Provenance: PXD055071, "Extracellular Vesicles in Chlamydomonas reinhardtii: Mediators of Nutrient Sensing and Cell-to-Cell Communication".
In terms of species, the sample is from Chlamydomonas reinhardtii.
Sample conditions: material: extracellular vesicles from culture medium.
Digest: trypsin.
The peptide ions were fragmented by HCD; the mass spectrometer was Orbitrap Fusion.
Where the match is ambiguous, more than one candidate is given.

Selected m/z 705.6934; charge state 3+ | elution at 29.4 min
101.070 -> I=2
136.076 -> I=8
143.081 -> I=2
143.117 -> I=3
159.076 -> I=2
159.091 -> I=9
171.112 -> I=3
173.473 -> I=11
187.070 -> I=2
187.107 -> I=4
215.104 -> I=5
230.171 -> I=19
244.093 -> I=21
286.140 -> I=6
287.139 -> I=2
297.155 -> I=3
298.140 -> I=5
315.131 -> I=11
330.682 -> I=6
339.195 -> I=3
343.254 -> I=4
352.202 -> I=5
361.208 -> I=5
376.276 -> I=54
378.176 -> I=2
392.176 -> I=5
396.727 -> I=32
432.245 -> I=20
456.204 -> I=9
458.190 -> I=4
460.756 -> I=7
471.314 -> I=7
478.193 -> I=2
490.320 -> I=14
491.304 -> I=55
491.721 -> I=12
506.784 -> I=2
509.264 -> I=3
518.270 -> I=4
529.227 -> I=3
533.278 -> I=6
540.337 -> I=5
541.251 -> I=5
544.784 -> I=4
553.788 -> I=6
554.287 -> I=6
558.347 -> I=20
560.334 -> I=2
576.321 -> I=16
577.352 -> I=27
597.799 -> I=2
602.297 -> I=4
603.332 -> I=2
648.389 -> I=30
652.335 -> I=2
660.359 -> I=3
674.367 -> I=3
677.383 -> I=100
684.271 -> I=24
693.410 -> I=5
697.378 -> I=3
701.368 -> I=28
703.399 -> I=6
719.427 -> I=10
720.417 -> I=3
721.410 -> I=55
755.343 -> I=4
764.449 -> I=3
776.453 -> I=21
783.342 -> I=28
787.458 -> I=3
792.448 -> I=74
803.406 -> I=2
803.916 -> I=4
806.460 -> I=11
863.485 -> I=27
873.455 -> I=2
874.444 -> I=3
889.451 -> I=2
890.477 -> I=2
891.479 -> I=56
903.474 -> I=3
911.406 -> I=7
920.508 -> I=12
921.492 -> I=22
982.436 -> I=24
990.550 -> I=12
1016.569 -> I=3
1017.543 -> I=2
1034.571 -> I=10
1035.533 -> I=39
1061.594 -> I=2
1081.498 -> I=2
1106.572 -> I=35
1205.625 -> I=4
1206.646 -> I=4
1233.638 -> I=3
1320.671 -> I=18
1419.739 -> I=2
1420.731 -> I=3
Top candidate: [+229.1629]-SSEC[+47.9847]VQAVLDSAASNK[+229.1629] (confidence 90%)
Calculated monoisotopic mass: 2114.0567 Da | Error: +0.8 ppm | Observed mass: 2114.058 Da
Fragment assignments: [(101.070, "imm(Q)"), (230.171, "cleaved tag"), (376.276, "y1"), (490.320, "y2"), (533.278, "b3"), (577.352, "y3"), (648.389, "y4"), (684.271, "b4"), (719.427, "y5"), (755.343, "a5"), (783.342, "b5"), (806.460, "y6"), (903.474, "y7-H2O"), (911.406, "b6"), (921.492, "y7"), (982.436, "b7"), (1016.569, "y8-H2O"), (1017.543, "y8-NH3"), (1034.571, "y8"), (1081.498, "b8")]